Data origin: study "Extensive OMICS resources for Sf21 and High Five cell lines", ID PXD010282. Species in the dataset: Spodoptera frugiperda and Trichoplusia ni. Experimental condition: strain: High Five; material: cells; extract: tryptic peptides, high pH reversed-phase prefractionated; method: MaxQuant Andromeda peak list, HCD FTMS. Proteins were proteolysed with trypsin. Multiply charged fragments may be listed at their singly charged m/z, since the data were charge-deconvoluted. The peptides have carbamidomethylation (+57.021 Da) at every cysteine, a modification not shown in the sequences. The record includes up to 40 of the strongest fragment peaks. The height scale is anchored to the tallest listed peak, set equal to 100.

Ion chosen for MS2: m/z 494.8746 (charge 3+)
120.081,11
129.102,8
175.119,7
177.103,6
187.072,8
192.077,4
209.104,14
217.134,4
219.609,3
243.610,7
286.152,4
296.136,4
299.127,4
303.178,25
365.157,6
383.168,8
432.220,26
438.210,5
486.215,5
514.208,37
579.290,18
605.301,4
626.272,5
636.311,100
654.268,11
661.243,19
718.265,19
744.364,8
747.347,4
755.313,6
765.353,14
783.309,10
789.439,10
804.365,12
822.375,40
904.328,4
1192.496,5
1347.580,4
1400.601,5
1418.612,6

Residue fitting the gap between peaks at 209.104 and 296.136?
The spacing comes out at 87.032. That corresponds to serine (S), residue mass 87.032.

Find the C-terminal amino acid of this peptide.
Arginine, written R.

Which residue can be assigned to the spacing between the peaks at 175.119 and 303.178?
The gap equals 128.059 and corresponds to glutamine (Q), which has a residue mass of 128.059.

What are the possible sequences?
- AHSSMM(+15.99)GEGFEQR (confidence 85%)
- AHSSM(+15.99)MGEGFEQR (confidence 15%)

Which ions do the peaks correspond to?
imm. F at 120.081, y1 at 175.119, int. GE at 187.072, b2 at 209.104, y2-NH3 at 286.152, b3 at 296.136, y2 at 303.178, b4-H2O at 365.157, b4 at 383.168, y3 at 432.220, a5 at 486.215, b5 at 514.208, y4 at 579.290, y5 at 636.311, b7-CH4SO at 654.268, b6 at 661.243, b7 at 718.265, y6-H2O at 747.347, y6 at 765.353, b8-CH4SO at 783.309, y7-H2O at 804.365, y7 at 822.375, b9 at 904.328, y12-CH4SO at 1347.580